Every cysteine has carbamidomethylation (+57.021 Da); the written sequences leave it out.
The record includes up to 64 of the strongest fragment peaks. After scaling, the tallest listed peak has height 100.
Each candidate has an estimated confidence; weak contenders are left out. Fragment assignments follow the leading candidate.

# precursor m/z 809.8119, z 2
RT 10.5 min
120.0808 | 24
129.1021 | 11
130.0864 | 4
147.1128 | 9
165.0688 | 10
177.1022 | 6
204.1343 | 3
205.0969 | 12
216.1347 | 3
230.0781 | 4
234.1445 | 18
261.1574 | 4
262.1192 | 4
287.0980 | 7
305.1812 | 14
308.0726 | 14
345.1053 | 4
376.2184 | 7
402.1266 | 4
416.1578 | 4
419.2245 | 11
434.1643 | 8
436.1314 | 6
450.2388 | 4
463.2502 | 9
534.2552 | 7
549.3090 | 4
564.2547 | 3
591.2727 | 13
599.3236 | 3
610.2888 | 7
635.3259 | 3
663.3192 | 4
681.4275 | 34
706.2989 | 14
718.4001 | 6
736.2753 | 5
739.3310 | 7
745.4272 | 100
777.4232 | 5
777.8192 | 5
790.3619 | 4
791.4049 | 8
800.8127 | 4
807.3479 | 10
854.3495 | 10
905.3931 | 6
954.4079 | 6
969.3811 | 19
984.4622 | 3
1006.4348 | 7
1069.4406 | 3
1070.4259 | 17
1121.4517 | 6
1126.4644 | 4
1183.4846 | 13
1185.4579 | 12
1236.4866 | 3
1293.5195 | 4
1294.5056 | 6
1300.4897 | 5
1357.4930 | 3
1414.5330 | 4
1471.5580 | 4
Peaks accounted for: 147.11 (y1 +K), 234.14 (y2 +S), 305.18 (y3 +A), 376.22 (y4 +A), 463.25 (y5 +S), 610.29 (y6 +M[+15.9949]), 739.33 (y7 +E), 854.35 (y8 +D), 969.38 (y9 +D), 1070.43 (y10 +T), 1185.46 (y11 +D), 1300.49 (y12 +D), 1357.49 (y13 +G), 1414.53 (y14 +G), 1471.56 (y15 +G), 736.28 (y15++), 205.10 (b2 +FG), 262.12 (b3 +G), 434.16 (b5 +GD), 129.10 (y1-H2O), 130.09 (y1-NH3), 216.13 (y2-H2O), 790.36 (y8-CH4SO), 1006.43 (y10-CH4SO), 1121.45 (y11-CH4SO), 1236.49 (y12-CH4SO), 416.16 (b5-H2O), 177.10 (a2), 800.81 (p-H2O++), 230.08 (internal GGD), 287.10 (internal GGGD), 345.11 (internal GGDD), 120.08 (imm(F))
Proposed peptide: FGGGDDTDDEM[+15.9949]SAASK (firm, 99%)
Formula: C63H95N17O31S | Monoisotopic mass: 1617.6101 Da | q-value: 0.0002 | Order not shown by the fragments: none

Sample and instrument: Peptides were generated by digestion with trypsin. Tandem mass spectra were obtained by HCD.